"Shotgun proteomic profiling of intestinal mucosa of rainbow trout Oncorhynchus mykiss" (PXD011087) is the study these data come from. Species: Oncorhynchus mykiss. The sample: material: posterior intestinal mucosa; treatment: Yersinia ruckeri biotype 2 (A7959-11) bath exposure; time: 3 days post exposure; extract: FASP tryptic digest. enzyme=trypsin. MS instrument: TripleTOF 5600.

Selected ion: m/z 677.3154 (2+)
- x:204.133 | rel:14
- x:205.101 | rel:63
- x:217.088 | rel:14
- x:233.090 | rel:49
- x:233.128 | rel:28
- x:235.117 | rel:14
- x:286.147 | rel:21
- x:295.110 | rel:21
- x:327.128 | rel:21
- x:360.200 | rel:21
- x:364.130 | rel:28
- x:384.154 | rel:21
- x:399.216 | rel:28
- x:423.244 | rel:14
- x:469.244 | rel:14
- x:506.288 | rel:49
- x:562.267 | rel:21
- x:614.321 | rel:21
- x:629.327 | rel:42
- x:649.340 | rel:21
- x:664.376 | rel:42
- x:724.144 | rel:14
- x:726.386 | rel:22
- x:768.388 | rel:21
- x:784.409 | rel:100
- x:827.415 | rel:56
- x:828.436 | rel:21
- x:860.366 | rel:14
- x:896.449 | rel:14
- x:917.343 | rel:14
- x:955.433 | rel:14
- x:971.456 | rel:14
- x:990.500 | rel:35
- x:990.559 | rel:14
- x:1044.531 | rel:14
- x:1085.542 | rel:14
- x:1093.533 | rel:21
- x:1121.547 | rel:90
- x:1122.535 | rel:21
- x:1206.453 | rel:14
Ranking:
1) TMMYYGTPYVK, 0.99
Monoisotopic mass: 1352.6145 Da
Error: +1.3 ppm
Explained intensity: 35%
Cleavages seen: 5 of 10
Neutral mass: 1352.616 Da
Peak annotations: y4 (506.288), y6 +GT (664.376), y7 +Y (827.415), y8 +Y (990.500), y9 +M (1121.547), b3 +TMM (364.130), a2 (205.101), int. YYG (384.154)